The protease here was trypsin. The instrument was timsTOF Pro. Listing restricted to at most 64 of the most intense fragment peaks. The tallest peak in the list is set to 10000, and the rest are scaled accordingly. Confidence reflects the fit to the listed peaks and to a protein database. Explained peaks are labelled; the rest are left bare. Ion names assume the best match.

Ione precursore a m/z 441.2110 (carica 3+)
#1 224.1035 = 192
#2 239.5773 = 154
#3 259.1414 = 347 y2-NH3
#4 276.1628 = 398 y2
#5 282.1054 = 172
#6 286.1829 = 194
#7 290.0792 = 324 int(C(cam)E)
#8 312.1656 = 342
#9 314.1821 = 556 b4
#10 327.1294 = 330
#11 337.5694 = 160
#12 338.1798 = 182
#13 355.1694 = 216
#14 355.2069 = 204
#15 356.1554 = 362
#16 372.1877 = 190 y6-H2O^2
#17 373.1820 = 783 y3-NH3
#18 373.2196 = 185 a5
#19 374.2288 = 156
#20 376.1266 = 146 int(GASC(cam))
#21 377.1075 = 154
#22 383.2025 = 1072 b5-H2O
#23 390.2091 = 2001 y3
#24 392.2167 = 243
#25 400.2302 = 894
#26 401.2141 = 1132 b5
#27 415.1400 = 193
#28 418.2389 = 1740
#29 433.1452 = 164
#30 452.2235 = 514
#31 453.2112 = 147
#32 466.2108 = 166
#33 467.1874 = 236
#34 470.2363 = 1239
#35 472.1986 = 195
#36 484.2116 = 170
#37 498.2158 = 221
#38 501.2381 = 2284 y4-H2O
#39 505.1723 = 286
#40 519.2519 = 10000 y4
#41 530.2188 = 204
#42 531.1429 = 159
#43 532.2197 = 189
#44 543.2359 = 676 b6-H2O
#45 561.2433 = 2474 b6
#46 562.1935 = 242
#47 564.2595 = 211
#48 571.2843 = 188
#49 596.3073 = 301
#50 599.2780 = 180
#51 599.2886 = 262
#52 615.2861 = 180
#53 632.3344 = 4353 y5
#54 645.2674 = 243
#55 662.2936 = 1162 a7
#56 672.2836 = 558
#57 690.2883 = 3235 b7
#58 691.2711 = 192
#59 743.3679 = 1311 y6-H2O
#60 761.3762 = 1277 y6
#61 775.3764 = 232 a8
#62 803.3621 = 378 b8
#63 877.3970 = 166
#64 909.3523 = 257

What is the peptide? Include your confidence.
- KGGASC(cam)EIENTR, 99%

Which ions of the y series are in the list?
y2, y3, y4, y5 and y6.